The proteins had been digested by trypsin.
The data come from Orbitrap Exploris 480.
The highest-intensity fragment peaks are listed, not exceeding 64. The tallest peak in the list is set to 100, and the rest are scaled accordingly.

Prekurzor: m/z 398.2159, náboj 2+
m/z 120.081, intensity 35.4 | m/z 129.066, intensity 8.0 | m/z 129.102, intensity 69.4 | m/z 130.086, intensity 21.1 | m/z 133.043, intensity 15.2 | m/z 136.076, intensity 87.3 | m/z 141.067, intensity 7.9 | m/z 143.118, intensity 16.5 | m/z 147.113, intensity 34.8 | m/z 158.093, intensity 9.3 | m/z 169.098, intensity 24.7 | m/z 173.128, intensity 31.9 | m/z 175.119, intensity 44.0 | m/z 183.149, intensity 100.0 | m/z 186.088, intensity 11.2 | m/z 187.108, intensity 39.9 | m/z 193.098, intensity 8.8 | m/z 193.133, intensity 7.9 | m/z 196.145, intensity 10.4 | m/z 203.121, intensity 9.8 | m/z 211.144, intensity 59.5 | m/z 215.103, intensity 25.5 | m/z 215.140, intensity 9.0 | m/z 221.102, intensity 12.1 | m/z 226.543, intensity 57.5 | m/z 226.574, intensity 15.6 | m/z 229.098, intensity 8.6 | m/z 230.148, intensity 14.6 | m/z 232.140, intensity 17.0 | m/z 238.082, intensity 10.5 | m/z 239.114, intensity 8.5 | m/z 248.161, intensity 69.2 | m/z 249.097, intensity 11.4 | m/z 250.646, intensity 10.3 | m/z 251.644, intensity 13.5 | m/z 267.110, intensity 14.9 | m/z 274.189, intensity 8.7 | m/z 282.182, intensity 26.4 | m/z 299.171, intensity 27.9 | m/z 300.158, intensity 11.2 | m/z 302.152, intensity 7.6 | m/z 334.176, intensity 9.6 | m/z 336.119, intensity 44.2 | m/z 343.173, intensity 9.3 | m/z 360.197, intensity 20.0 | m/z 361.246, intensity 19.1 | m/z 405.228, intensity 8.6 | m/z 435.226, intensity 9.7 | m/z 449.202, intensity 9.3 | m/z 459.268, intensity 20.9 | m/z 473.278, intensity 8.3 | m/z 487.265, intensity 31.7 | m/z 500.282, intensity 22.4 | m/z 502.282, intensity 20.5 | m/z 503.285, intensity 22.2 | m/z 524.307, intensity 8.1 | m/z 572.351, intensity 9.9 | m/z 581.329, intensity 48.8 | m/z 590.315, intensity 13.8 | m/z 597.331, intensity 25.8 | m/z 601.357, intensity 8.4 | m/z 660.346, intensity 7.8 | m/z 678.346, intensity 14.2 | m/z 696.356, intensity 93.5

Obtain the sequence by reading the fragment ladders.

At charge 2+, a precursor m/z of 398.2159 gives a neutral mass of 794.417 Da.

We read the y series from the C-terminus, starting from water plus a proton (19.018):
y1 147.113: +128.095 = K
y2 248.161: +101.048 = T
y3 361.246: +113.085 = L/I
y4 524.307: +163.061 = Y
y5 581.329: +57.022 = G
y6 696.356: +115.027 = D
Mass difference, last y ion to MH+: 99.07 = V

The spectrum matches VDGYLTK, whose calculated mass is 794.417 Da. The ladders do not distinguish L from I.

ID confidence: 0.99
Ion assignments: y1 = 147.11; y2 = 248.16; y3 = 361.25; y4 = 524.31; y5 = 581.33; y6 = 696.36; b2 = 215.10; y1-18 = 129.10; y1-17 = 130.09; y2-18 = 230.15; y6-18 = 678.35; a2 = 187.11; internal GYL = 334.18; internal DGY = 336.12; internal GYLT = 435.23; internal DGYL = 449.20; immonium Y = 136.08